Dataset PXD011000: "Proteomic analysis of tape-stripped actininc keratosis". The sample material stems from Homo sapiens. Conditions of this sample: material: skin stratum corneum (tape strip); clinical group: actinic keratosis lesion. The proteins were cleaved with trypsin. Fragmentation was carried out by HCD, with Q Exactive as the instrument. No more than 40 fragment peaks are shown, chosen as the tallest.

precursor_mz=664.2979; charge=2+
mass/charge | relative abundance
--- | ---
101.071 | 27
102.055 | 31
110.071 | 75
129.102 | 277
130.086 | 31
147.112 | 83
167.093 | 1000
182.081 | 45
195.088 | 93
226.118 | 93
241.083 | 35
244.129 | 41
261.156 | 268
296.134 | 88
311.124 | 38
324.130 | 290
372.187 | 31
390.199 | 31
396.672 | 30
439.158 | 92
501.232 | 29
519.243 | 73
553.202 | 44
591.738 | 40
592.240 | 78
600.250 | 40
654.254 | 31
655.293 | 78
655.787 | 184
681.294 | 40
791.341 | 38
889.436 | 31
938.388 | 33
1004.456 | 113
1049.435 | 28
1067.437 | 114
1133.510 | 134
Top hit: (+57.02)-HEDNKQEENK (confidence 60%); else H(+57.02)EDNKQEENK (confidence 30%)
From protein: Filaggrin (FLG, P20930) | Organism: Homo sapiens
Peak identities, assuming the first:
101.071 Imm-Q
102.055 Imm-E
110.071 Imm-H
129.102 y1-H2O
130.086 y1-NH3
147.112 y1
167.093 a1
195.088 b1
244.129 y2-NH3
261.156 y2
296.134 a2
324.130 b2
372.187 y3-H2O
390.199 y3
396.672 b6-NH3^2
439.158 b3
501.232 y4-H2O
519.243 y4
553.202 b4
655.293 precursor-H2O^2
655.787 precursor-NH3^2
681.294 b5
791.341 b6-H2O
889.436 y7
938.388 b7
1004.456 y8
1049.435 b8-H2O
1067.437 b8
1133.510 y9